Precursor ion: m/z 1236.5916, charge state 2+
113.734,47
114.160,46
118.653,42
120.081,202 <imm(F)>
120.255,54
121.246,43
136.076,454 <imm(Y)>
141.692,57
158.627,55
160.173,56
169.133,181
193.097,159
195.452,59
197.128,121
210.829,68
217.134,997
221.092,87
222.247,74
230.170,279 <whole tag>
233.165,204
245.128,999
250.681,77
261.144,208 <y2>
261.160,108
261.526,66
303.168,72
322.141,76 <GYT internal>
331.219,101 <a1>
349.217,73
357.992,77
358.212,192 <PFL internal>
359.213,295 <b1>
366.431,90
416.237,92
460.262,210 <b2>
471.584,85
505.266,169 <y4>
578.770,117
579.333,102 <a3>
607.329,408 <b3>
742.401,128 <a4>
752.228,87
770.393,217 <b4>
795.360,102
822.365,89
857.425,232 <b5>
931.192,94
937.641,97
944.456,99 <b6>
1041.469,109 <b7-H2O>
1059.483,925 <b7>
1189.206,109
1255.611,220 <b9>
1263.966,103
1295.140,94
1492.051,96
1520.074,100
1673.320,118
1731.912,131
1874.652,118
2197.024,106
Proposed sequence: [+229.1629]-ETFYSSDPVIGYTDYPFLE (50%); alternatively [+229.1629]-ETFYSSDPVLGYTDYPFLE (50%)
I/L variants: identical fragment masses.

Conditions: organism=Lathyrus oleraceus subsp. oleraceus. Sample conditions: material: seed protein isolate. Proteins were cut into peptides with trypsin. These are HCD spectra acquired on Q Exactive.